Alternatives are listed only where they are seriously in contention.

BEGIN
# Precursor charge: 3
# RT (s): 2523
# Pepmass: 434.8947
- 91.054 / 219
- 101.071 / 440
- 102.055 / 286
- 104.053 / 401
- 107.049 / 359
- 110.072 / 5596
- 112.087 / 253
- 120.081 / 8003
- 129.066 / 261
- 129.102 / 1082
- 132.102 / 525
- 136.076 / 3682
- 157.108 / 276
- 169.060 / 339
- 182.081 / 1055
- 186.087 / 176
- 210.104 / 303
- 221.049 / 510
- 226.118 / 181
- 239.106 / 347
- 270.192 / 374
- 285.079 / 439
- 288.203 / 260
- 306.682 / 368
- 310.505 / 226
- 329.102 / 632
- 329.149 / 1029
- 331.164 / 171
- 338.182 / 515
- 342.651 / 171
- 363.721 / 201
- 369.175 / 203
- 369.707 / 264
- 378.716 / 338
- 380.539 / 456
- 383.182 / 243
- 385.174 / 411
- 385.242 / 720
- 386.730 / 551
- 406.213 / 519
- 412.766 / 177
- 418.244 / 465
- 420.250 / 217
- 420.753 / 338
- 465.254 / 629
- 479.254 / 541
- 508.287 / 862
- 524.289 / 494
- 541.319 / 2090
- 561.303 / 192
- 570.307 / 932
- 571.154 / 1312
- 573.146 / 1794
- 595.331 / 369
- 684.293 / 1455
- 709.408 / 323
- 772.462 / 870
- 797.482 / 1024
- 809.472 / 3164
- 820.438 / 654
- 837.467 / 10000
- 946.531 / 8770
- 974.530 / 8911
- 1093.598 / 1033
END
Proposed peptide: RLRDAPQHFY [99%]
Modified residues: none | Molecular formula: C59H87N19O15 | Calculated monoisotopic mass: 1301.6629 Da | Explained intensity: 72% | Bonds covered: 7 of 9 | Protein: GPI ethanolamine phosphate transferase 3, catalytic subunit (PIGO, Q8TEQ8) | Protein positions: 997-1006 | Protein's organism: Homo sapiens | Precursor neutral mass: 1301.662 Da
Peak annotations: 101.07 imm Q, 110.07 imm H, 112.09 imm R-NH3, 120.08 imm F, 136.08 imm Y, 182.08 y1, 226.12 internal-PQ, 270.19 b2, 306.68 b5++, 329.15 y2, 479.25 b8-NH3++, 524.29 b4-NH3, 541.32 b4, 561.30 b9++, 595.33 b5-NH3, 709.41 b6, 809.47 a7, 820.44 b7-NH3, 837.47 b7, 946.53 a8, 974.53 b8

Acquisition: The sample was prepared from Homo sapiens. Sample details: extract: MHC class I immunoprecipitated peptides. Protease treatment was omitted before the peptides were measured. MS/MS acquired on orbitrap.